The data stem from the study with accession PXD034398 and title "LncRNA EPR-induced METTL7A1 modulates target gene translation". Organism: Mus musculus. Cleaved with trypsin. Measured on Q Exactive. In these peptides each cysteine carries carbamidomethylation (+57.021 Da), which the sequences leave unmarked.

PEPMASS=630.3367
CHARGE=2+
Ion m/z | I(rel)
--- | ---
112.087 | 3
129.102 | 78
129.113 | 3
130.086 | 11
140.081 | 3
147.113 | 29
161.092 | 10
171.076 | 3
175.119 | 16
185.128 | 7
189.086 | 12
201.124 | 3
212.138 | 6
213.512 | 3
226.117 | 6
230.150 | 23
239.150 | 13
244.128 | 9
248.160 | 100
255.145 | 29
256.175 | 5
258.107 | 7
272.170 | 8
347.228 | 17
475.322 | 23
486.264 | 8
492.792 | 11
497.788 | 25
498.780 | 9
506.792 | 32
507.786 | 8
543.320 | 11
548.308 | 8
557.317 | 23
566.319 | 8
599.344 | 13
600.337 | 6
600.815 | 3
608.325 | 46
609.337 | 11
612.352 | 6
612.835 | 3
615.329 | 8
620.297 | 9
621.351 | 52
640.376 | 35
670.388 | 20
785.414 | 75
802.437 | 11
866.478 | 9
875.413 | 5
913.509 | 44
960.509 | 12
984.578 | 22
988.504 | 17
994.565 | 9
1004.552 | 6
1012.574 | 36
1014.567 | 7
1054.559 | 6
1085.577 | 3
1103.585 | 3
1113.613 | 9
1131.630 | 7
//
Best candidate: TSSTSRPASLPR - near certain, 99%
Calculated mass: 1258.6630 Da; Matched intensity: 22%; Cleavages seen: 7 of 11; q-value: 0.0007; From protein: Cytospin-A (Specc1l, Q2KN98); Position in protein: 921-932; Taxon: Mus musculus; Observed mass: 1258.659 Da; Residues the ladder does not order: T1-S2, T4-R6, A8-S9
Ion assignments:
y1+: 175.119
y2+: 272.170
y5+: 543.320
y6+: 640.376
y9+: 984.578
y9++: 492.792
b2+: 189.086
b6+: 620.297
b9+: 875.413
b10+: 988.504
b11+: 1085.577
y2-NH3+: 255.145
y8-NH3+: 866.478
y10-NH3+: 1054.559
b2-H2O+: 171.076
b3-H2O+: 258.107
a2+: 161.092
a10+: 960.509
imm(R-NH3): 112.087
imm(R): 129.113